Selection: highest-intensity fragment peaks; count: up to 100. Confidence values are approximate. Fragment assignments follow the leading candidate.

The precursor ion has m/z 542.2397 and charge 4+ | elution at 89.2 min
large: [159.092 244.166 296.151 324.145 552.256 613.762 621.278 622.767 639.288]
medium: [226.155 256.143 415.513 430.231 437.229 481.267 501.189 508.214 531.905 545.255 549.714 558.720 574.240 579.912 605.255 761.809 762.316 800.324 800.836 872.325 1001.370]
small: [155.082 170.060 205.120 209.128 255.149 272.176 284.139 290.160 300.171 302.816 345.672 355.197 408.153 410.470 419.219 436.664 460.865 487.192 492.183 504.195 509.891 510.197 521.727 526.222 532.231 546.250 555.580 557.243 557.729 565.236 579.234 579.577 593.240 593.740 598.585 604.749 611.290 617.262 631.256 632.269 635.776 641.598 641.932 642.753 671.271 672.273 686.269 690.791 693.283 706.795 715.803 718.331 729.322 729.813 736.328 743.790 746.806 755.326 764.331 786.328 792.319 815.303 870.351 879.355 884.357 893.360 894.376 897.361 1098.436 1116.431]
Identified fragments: none
Shortlist: none found

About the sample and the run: Species sampled: Mus musculus. The sample: strain: NRAS-mutated mouse melanoma cells; material: cultured melanoma cells; medium: HAM F-12 with 10% fetal bovine serum; extract: anti-ARAF immunoprecipitation, on-bead tryptic digest. Enzymatic digestion was performed using trypsin. Instrument used: Q Exactive HF-X. Fragmentation used: HCD.